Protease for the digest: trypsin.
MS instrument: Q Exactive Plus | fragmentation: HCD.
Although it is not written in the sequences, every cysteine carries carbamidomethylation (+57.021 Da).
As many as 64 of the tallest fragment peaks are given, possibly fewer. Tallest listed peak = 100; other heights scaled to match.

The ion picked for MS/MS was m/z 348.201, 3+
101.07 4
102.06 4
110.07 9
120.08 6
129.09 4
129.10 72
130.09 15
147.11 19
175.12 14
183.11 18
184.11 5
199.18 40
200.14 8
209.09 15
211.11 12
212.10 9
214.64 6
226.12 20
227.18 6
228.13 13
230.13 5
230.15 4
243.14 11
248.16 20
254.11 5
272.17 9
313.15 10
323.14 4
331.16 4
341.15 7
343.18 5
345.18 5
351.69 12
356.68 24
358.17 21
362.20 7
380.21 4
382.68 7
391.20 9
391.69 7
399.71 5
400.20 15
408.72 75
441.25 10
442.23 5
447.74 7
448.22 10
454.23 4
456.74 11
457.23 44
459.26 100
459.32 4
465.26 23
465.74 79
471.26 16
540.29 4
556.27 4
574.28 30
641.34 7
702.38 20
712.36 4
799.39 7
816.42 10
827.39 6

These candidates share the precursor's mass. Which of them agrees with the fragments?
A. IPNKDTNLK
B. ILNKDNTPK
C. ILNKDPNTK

C, peptide ILNKDPNTK. Ion matches (b and y): 2 for A, 10 for B and 12 for C.

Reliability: 99%
Annotated peaks: y4 (459.26); y7²⁺ (408.72); y1-H2O (129.10); a2 (199.18); y5 (574.28); y8²⁺ (465.26); internal-NKD (358.17); y6 (702.38); y2 (248.16); y1 (147.11); internal-LNKD (471.26); y7-NH3²⁺ (400.20); y1-NH3 (130.09); internal-LN (228.13); y6²⁺ (351.69); internal-NK (243.14); y8-NH3²⁺ (456.74); y4-H2O (441.25); y7 (816.42); internal-PNT (313.15); internal-PN (212.10); internal-LN-CO (200.14); y7-NH3 (799.39); y3 (362.20); b2 (227.18); y4²⁺ (230.13); y4-NH3 (442.23); y6-NH3²⁺ (343.18); internal-PN-CO (184.11); y7-H2O²⁺ (399.71); y3-NH3 (345.18); y5-H2O (556.27); y2-H2O (230.15)